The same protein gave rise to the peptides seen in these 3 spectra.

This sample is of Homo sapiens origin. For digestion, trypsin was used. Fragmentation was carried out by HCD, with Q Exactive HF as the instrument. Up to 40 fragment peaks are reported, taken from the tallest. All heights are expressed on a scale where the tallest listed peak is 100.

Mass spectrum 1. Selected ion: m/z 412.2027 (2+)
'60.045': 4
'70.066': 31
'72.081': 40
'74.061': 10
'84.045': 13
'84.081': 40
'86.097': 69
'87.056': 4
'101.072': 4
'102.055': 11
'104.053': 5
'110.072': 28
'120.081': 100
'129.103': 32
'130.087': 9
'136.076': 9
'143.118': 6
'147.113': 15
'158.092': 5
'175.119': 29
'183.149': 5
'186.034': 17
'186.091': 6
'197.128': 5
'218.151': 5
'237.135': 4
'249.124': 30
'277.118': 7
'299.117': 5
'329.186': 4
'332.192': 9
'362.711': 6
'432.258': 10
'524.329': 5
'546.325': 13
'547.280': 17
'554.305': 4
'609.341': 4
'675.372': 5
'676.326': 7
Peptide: FEDLGSR (0.98)
Peak identities: {"175.119": "y1", "432.258": "y4", "547.280": "y5", "676.326": "y6", "277.118": "b2", "158.092": "y1-NH3", "249.124": "a2", "60.045": "imm(S)", "84.045": "imm(E-H2O)", "86.097": "imm(L/I)", "102.055": "imm(E)", "120.081": "imm(F)"}

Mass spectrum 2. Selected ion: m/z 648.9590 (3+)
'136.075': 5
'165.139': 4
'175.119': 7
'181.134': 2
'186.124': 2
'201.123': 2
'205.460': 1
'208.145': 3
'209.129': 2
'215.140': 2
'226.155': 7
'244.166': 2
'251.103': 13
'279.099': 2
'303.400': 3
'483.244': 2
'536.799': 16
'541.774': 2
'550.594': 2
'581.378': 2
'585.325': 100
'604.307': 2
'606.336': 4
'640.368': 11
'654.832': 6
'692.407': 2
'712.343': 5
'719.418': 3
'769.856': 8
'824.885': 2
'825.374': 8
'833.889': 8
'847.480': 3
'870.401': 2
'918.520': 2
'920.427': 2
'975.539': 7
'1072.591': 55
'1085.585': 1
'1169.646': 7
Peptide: DYQDDTLELYNREDR (0.99)
Peak identities: {"175.119": "y1", "483.244": "y7++", "604.307": "y9++", "654.832": "y10++", "712.343": "y11++", "769.856": "y12++", "833.889": "y13++", "279.099": "b2", "824.885": "y13-H2O++", "825.374": "y13-NH3++", "251.103": "a2", "136.075": "imm(Y)"}

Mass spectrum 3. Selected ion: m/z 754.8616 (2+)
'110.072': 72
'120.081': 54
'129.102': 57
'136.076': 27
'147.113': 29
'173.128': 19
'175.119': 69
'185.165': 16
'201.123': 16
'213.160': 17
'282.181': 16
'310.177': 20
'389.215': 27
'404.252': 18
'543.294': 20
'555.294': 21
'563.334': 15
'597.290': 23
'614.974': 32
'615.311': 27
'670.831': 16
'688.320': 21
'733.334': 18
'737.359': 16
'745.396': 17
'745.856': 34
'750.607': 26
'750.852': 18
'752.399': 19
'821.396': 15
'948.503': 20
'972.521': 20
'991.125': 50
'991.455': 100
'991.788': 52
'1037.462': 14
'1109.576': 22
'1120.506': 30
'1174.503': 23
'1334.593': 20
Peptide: LSDRWYPSDVDR (0.99)
Peak identities: {"175.119": "y1", "389.215": "y3", "688.320": "y6", "1037.462": "y8", "597.290": "y9++", "201.123": "b2", "821.396": "b6", "1120.506": "b9", "1334.593": "b11", "173.128": "a2", "745.856": "parent-H2O++", "136.076": "imm(Y)"}

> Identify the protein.
YLP motif-containing protein 1 (YLPM1, P49750).